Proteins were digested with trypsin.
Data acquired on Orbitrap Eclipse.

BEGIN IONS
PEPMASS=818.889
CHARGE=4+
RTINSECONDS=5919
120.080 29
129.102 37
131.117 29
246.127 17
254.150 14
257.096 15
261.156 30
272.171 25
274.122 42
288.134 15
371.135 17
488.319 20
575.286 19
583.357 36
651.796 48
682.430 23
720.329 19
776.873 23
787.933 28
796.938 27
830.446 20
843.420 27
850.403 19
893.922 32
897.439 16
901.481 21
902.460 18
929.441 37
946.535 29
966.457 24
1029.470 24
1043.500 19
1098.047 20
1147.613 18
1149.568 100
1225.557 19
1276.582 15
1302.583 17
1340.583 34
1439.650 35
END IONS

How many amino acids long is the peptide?
A total of 28 residues.

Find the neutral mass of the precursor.
It is 3271.527 Da, since (m/z − 1.00728) × 4 gives that value.

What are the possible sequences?
LC[Carbamidomethyl]AC[Carbamidomethyl]KPISEQDLASFIVDC[Carbamidomethyl]VM[Oxidation]SEDKVNK (0.99)

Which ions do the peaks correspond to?
ion	m/z
F immonium	120.080
y1-H2O	129.102
a2	246.127
y2	261.156
b2	274.122
y4	488.319
b11^2+	651.796
y12^2+	720.329
y13^2+	776.873
b7	843.420
y14^2+	850.403
y15^2+	893.922
y16-CH4SO^2+	897.439
y8-CH4SO	902.460
y16^2+	929.441
y8	966.457
y18^2+	1043.500
y10	1225.557
y11-CH4SO	1276.582
b11	1302.583
y11	1340.583
y12	1439.650

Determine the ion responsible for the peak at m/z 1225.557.
That's y10 at m/z 1225.557, in other words the last 10 residues (CVMSEDKVNK), charge 1+.

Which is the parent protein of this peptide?
Divinyl chlorophyllide a 8-vinyl-reductase, chloroplastic (KIW84_015046, A0A9D5H074, Pisum sativum), residues 320 to 347.

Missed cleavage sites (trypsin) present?
1; cleavage was missed after K25.

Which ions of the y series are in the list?
y2, y4, y8, y10, y11, y12, y13, y14, y15, y16 and y18.